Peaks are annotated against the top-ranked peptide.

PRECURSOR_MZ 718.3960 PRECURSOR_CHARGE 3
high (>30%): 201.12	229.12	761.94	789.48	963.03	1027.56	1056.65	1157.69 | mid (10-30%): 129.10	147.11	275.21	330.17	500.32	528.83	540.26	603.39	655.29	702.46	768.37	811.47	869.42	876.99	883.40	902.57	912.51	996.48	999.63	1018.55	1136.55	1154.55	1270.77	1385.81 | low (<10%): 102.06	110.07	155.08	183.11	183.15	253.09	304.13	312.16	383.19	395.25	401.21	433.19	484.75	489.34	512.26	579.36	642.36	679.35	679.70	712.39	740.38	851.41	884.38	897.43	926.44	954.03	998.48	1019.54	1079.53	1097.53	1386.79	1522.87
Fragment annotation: 147.11 = y1 +K; 275.21 = y2 +K; 489.34 = y4 +TL; 603.39 = y5 +N; 702.46 = y6 +V; 789.48 = y7 +S; 395.25 = y7++; 902.57 = y8 +L; 999.63 = y9 +P; 500.32 = y9++; 1056.65 = y10 +G; 528.83 = y10++; 1157.69 = y11 +T; 579.36 = y11++; 1270.77 = y12 +I; 1385.81 = y13 +D; 1522.87 = y14 +H; 761.94 = y14++; 811.47 = y15++ +V; 876.99 = y16++ +M; 912.51 = y17++ +A; 963.03 = y18++ +T; 642.36 = y18+++; 1027.56 = y19++ +E; 229.12 = b2 +VE; 330.17 = b3 +T; 401.21 = b4 +A; 768.37 = b7 +MVH; 883.40 = b8 +D; 996.48 = b9 +I; 1097.53 = b10 +T; 1154.55 = b11 +G; 129.10 = y1-H2O; 954.03 = y18-H2O++; 1018.55 = y19-H2O++; 312.16 = b3-H2O; 383.19 = b4-H2O; 433.19 = b8-H2O++; 1079.53 = b10-H2O; 540.26 = b10-H2O++; 1136.55 = b11-H2O; 201.12 = a2; 740.38 = a7; 712.39 = precursor-H2O+++; 155.08 = int(GP); 253.09 = int(HD); 304.13 = int(TAM); 102.06 = Imm-E; 110.07 = Imm-H
Best match: VETAMVHDITGPLSVNTLKK
Estimated probability: 99%
Other candidates: -
Modified residues: none
Error: +4.6 ppm
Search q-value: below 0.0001
Protein match: 3-isopropylmalate dehydratase large subunit (leuC, Q6LY44)
Residues: 29-48
Measured neutral mass: 2152.166 Da
Residues the ladder does not order: T17-L18

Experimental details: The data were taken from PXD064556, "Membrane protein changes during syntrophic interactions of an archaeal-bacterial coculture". Species in the dataset: Nitratidesulfovibrio vulgaris str. Hildenborough and Methanococcus maripaludis S2. Recorded for this sample: treatment: monoculture; material: whole cells; medium: CCMA medium, anaerobic, 37 °C; time: stationary phase. Digestion was done with trypsin. Precursors were fragmented using HCD; instrument: Orbitrap Exploris 480.